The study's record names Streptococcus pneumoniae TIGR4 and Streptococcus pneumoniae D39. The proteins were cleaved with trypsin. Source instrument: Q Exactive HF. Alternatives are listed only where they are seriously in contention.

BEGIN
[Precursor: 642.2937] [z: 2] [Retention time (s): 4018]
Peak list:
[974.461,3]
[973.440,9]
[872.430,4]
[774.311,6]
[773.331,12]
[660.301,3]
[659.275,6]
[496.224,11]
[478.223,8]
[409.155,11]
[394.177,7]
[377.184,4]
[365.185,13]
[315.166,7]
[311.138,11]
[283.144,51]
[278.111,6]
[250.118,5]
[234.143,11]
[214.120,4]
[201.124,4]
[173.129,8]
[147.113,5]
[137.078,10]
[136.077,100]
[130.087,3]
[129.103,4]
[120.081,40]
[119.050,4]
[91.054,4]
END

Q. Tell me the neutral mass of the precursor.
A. The m/z less the proton mass (1.00728), all multiplied by 2, is 1282.573 Da.

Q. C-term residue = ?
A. K, that is, lysine.

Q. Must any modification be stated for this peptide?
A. No modification to report.

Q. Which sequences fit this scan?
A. {"YFTVNYMMSK": "99%"}

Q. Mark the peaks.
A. {"Imm-Y": 136.08, "a2": 283.14, "Imm-F": 120.08, "y3": 365.19, "y6": 773.33, "b2": 311.14, "int(NYM)": 409.16, "y4": 496.22, "y2": 234.14, "Imm-Y+i": 137.08, "y8": 973.44, "int(TV-CO)": 173.13, "int(TVN)": 315.17, "b3-H2O": 394.18, "int(NY)": 278.11, "y1": 147.11, "int(NY-CO)": 250.12, "int(VN)": 214.12, "int(TV)": 201.12, "y1-H2O": 129.10, "y1-NH3": 130.09}

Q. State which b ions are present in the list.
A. b2.

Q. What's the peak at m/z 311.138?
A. That's b2 at m/z 311.138, in other words the first 2 residues (YF), charge 1+.

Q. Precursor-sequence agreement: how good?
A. The calculated m/z equals 642.2936; accordingly, the error equals +0.2 ppm.

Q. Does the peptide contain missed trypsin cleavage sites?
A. No.